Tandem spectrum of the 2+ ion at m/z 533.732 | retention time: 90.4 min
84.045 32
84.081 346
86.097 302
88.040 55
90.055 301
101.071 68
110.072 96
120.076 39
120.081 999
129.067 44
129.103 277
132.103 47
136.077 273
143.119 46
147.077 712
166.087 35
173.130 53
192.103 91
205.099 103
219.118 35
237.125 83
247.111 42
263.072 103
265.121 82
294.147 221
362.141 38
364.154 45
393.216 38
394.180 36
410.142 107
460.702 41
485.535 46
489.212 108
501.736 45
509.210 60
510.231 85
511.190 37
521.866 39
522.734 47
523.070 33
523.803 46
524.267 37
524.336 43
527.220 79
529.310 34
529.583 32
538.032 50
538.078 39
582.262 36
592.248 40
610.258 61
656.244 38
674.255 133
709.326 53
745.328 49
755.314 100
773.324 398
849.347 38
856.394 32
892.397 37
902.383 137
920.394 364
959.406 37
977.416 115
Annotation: y1 = 90.055; y2 = 147.077; y3 = 294.147; y4 = 393.216; b2 = 265.121; b4 = 527.220; b5 = 674.255; b6 = 773.324; b7 = 920.394; b8 = 977.416; y2-H2O = 129.067; b2-H2O = 247.111; b3-H2O = 394.180; b4-H2O = 509.210; b5-CH4SO = 610.258; b5-H2O = 656.244; b6-CH4SO = 709.326; b6-H2O = 755.314; b7-CH4SO = 856.394; b7-H2O = 902.383; b8-H2O = 959.406; a2 = 237.125; a6 = 745.328; a7 = 892.397; precursor-CH4SO++ = 501.736; internal FG = 205.099; internal DM[+15.9949] = 263.072; internal DM[+15.9949]V = 362.141; internal TFD = 364.154; internal FDM[+15.9949] = 410.142; internal TFDM[+15.9949] = 511.190; imm. D = 88.040; imm. F = 120.081; imm. Y = 136.077
Suggested sequence: YTFDM[+15.9949]VFGA
Conf.: very high, 99%
Mods: oxidation on M5; Molecular formula: C50H67N9O15S; Intensity explained: 69%; Protein match: Kinesin-like protein KIF11 (KIF11, P52732); Location: 66-74; Protein's organism: Homo sapiens; Neutral mass: 1065.449 Da; Order not fixed by the main ion series: Y1-T2, F3-D4

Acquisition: This one is from Homo sapiens. Sample conditions: run type: fraction series; strain: SK-N-MC expressing HLA-A*02:01; material: cells; health: Ewing sarcoma; treatment: interferon gamma; dose: 100 IU/mL; time: 24 h; extract: HLA class I peptides (bb7.2 immunoprecipitation); fraction: 3. Take into account that no protease digestion was applied to these peptides. Data were collected with HCD fragmentation on Orbitrap Fusion.